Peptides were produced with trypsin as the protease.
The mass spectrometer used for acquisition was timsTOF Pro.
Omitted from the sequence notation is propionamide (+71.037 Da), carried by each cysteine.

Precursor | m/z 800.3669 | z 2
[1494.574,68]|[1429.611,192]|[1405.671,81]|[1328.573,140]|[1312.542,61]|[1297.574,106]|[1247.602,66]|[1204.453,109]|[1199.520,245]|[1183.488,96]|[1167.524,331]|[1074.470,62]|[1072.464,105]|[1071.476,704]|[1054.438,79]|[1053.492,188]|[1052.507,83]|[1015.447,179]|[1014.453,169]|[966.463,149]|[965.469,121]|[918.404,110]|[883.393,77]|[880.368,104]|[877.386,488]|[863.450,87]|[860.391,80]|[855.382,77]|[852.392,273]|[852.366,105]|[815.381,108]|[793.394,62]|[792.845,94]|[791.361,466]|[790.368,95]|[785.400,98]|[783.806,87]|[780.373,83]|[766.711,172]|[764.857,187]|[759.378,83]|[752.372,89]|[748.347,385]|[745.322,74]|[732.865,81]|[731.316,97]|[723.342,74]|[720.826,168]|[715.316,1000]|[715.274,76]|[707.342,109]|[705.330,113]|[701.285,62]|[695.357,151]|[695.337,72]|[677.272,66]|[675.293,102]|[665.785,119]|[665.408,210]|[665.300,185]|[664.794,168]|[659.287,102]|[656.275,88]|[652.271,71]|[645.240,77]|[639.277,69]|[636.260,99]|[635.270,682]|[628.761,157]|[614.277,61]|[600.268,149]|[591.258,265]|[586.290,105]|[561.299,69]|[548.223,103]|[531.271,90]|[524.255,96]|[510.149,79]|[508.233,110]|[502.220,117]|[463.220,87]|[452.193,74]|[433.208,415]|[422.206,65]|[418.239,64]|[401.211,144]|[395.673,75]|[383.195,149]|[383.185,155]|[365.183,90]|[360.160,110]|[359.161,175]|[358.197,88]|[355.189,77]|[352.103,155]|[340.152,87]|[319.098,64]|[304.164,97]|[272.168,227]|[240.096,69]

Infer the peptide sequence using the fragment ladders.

Neutral precursor mass: 1598.719 Da, from m/z 800.3669 at charge 2+.

Take water plus a proton (19.018) as the start and read the y series from the C-terminus:
y2 304.164: +285.146 = a gap that could be E + R, or V + W
y3 433.208: +129.044 = E
y4 548.223: +115.015 = possibly D
y5 635.270: +87.047 = S
y6 748.347: +113.077 = L/I
y7 877.386: +129.039 = E
y8 1014.453: +137.067 = H
y9 1071.476: +57.023 = G
y10 1199.520: +128.044 = Q
y11 1328.573: +129.053 = E
y12 1429.611: +101.038 = T
From the last y ion to the whole peptide (MH+): 170.12 = a gap that could be A + V, or G + L/I

b-ion series, N-terminus onward, starting at 1.007 (a proton):
b ion 586.290: +585.283 = residues not identified by this step
b ion 723.342: +137.052 = H
b ion 852.392: +129.050 = E
b ion 965.469: +113.077 = L/I
b ion 1052.507: +87.038 = S
b ion 1167.524: +115.017 = possibly D
MH+ - H2O - last b ion: 414.19 = residues not identified by this step

That gives [170.12]TEQGHELS[115.017]E[285.146]; these steps do not settle the rest. Mass does not tell L from I, so L stands for either.

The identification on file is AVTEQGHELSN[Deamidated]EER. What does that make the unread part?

170.12: AV, 170.106 by calculation
115.017: N[Deamidated], 115.027 by calculation
285.146: ER, 285.144 by calculation
Peptide mass: 1598.717 Da (calculated).

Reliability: secure
Assignments: y2 at 304.164, b4-H2O at 383.195, y3 at 433.208, int. EQGH at 452.193, y4 at 548.223, b6 at 586.290, y10-H2O 2+ at 591.258, y10 2+ at 600.268, y5 at 635.270, y11-NH3 2+ at 656.275, y11 2+ at 664.794, y11 2+ 13C at 665.300, b7-H2O at 705.330, y12 2+ at 715.316, b7 at 723.342, y6-NH3 at 731.316, y6 at 748.347, y13 2+ at 764.857, parent-H2O 2+ at 791.361, b8 at 852.392, y7 at 877.386, b9 at 965.469, y8 at 1014.453, b10 at 1052.507, y9-NH3 at 1054.438, y9 at 1071.476, b11 at 1167.524, y10 at 1199.520, y11 at 1328.573, y12 at 1429.611